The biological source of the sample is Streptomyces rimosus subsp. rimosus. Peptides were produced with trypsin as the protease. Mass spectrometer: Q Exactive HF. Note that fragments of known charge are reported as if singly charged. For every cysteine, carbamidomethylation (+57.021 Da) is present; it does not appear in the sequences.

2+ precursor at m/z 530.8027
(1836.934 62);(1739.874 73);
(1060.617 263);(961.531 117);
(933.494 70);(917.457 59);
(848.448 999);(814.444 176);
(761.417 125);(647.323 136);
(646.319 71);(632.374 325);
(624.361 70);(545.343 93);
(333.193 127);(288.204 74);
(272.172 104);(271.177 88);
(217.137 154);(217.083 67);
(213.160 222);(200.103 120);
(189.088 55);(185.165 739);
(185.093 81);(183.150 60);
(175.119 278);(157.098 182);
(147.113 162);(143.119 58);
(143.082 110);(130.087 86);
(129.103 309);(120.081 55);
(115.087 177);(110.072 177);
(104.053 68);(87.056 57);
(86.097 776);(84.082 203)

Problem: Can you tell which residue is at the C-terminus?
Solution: Residue: arginine (R).

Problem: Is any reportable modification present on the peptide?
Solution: Nope.

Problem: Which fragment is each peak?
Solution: 175.119 is y1 +R; 288.204 is y2 +L; 545.343 is y5 +GVT; 632.374 is y6 +S; 761.417 is y7 +E; 848.448 is y8 +S; 961.531 is y9 +L; 213.160 is b2 +VL; 271.177 is y2-NH3; 185.165 is a2; 129.103 is int GV-CO; 157.098 is int GV; 189.088 is int SE-CO; 217.083 is int SE; 86.097 is imm L/I

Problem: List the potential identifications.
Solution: VLSESGVTLR, 99%

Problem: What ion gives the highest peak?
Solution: m/z 848.448 is assigned as y8, that is, the last 8 residues (SESGVTLR), charge 1+.